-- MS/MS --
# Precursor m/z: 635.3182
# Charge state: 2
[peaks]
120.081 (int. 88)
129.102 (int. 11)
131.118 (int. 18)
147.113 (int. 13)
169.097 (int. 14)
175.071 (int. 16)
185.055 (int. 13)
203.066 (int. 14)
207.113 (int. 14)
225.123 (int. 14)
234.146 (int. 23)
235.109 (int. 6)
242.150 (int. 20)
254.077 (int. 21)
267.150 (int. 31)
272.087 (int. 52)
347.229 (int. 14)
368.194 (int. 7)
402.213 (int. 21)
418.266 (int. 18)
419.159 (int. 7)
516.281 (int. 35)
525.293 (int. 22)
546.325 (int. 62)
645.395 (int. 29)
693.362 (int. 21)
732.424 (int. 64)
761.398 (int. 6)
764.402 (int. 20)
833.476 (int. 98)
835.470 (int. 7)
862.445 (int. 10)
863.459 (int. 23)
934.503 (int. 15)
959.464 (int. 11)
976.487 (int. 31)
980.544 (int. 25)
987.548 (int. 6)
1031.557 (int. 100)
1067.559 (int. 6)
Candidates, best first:
1. DSSFTSVGAALSK (0.99)
Chemical formula: C54H88N14O21; Calculated mass: 1268.6248 Da; Precursor error: -2.4 ppm; Matched intensity: 55%; From protein: Vacuolar protein sorting-associated protein 33A (LOC113502835, A0A7E5WHX5); Residues: 307-319; Measured neutral mass: 1268.622 Da; Residues whose order the peaks leave open: D1-S2, G8-A9
Peak identities: F immonium at 120.08, y1-H2O at 129.10, y1 at 147.11, a2 at 175.07, b2-H2O at 185.06, b2 at 203.07, int. SF-CO at 207.11, y2 at 234.15, int. SF at 235.11, b3-H2O at 272.09, y3 at 347.23, y4 at 418.27, b4-H2O at 419.16, y6 at 546.33, y7 at 645.40, y8 at 732.42, y9 at 833.48, y10 at 980.54

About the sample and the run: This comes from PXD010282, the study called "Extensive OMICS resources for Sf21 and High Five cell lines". Species listed for the study: Spodoptera frugiperda and Trichoplusia ni. Sample details: strain: High Five; material: cells; extract: tryptic peptides, high pH reversed-phase prefractionated; method: MaxQuant Andromeda peak list, HCD FTMS. Protein cleavage by trypsin. Multiply charged fragments may be listed at their singly charged m/z, since the data were charge-deconvoluted.